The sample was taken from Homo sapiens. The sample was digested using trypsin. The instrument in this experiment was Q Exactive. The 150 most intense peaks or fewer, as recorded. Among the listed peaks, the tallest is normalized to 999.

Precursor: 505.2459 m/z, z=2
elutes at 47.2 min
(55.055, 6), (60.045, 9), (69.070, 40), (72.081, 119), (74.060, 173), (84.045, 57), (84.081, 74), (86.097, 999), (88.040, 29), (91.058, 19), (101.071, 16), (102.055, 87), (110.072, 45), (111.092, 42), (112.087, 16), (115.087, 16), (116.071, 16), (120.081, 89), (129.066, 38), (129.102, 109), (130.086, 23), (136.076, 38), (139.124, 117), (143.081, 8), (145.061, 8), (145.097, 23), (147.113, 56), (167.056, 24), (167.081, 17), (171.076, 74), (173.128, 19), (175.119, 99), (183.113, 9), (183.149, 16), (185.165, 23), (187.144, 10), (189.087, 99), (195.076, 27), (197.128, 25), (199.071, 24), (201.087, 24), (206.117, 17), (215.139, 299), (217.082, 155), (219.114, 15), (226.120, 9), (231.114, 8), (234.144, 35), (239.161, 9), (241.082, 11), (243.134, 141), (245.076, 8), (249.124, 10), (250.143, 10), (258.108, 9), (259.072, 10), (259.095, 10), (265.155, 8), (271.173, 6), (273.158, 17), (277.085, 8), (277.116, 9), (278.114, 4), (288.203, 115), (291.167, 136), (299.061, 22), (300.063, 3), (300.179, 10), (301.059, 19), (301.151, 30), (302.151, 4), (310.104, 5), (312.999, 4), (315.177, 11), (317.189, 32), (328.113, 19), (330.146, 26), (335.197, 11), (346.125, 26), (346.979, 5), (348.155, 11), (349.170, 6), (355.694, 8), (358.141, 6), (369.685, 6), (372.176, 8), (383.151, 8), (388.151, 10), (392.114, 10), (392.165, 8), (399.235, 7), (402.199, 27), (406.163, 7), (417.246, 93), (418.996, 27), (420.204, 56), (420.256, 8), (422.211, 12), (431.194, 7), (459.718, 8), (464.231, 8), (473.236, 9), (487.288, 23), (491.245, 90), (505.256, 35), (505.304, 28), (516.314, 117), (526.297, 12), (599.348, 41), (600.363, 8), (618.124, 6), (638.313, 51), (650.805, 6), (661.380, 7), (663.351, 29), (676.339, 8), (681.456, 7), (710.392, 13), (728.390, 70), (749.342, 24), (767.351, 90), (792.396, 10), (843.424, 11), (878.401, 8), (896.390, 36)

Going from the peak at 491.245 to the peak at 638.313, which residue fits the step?
Gap 147.068: phenylalanine (F), residue mass 147.068.

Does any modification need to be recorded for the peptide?
No, there is none to report.

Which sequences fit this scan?
1. IEEFAEGSK	0.99

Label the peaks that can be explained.
147.113 = y1+; 234.144 = y2+; 291.167 = y3+; 420.204 = y4+; 491.245 = y5+; 638.313 = y6+; 767.351 = y7+; 896.390 = y8+; 243.134 = b2+; 372.176 = b3+; 129.102 = y1-H2O+; 130.086 = y1-NH3+; 273.158 = y3-H2O+; 402.199 = y4-H2O+; 473.236 = y5-H2O+; 749.342 = y7-H2O+; 215.139 = a2+; 145.061 = GS internal; 201.087 = AE internal; 219.114 = FA internal; 249.124 = EF-CO internal; 258.108 = AEG internal; 277.116 = EF internal; 330.146 = EFA-H2O internal; 348.155 = EFA internal; 388.151 = EEF-H2O internal; 406.163 = EEF internal; 60.045 = imm. S; 84.045 = imm. E-H2O; 84.081 = imm. K-NH3; 86.097 = imm. L/I; 102.055 = imm. E; 120.081 = imm. F

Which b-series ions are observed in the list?
b2 and b3.

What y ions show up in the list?
y1, y2, y3, y4, y5, y6, y7 and y8.